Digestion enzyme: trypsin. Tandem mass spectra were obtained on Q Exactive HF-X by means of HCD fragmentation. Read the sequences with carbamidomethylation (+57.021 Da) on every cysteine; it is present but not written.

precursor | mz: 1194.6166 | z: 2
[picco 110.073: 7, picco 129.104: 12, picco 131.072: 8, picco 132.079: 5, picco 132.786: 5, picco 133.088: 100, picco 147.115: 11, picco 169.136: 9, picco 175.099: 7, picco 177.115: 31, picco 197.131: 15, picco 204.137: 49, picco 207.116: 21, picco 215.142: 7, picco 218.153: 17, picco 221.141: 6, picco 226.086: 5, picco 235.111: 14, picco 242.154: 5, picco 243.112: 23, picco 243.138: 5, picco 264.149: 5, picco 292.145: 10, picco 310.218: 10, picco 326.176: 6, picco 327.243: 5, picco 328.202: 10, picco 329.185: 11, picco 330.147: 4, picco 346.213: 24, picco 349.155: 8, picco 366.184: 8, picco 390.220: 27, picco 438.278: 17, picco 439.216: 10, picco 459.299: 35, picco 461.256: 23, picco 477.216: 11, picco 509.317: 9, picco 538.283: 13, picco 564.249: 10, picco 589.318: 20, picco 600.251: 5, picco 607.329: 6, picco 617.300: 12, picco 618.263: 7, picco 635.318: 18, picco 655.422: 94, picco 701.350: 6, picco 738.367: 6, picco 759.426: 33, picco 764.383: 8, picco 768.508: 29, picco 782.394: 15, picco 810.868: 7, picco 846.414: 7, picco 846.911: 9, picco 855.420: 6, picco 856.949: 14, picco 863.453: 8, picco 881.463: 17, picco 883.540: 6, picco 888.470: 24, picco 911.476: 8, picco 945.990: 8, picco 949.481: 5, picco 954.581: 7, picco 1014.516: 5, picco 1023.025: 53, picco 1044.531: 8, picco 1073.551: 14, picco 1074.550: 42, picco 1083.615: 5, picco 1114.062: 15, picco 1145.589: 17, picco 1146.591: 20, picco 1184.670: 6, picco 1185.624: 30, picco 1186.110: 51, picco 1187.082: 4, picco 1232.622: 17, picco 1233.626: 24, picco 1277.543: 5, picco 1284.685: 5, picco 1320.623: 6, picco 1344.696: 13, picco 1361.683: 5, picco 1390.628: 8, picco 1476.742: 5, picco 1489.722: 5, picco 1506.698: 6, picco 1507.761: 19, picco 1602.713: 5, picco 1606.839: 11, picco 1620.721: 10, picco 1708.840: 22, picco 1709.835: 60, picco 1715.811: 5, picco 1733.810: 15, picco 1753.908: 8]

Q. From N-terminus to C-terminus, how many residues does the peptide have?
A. 21 residues in total.

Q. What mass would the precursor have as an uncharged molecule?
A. The neutral mass is 2387.219 Da, from (m/z − 1.00728) × 2.

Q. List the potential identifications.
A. EITPGHFVYCTEADIPVLQAK
Estimated confidence: confident, 99%

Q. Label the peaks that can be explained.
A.
mz,ion
655.422,y6
1023.025,y18^2
1186.110,precursor-NH3^2
459.299,y4
768.508,y7
346.213,y3
1507.761,y13
635.318,b6
881.463,b8
218.153,y2
438.278,int PVLQ
1733.810,b15
782.394,b7
1073.551,y19^2
1344.696,y12
538.283,int PGHFV
129.104,y1-H2O
329.185,y3-NH3
147.115,y1
1606.839,y14
1620.721,b14
310.218,int IPV
439.216,int PGHF
292.145,int PGH
328.202,y3-H2O
509.317,int PVLQA
863.453,b8-H2O
1044.531,b9
1753.908,y15
945.990,y16^2
764.383,b7-H2O
954.581,y9
110.073,Imm-H
215.142,a2
810.868,b14^2
326.176,b3-H2O
607.329,a6
701.350,int PGHFVY
1184.670,y11
883.540,y8
243.138,b2
1602.713,b14-H2O
1083.615,y10
1014.516,y18-NH3^2
1715.811,b15-H2O

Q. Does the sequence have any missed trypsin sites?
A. None present.

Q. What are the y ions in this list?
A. y1, y2, y3, y4, y6, y7, y8, y9, y10, y11, y12, y13, y14, y15, y16, y18 and y19.

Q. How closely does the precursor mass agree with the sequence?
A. With a calculated m/z of 1194.5988, the error comes to +14.9 ppm.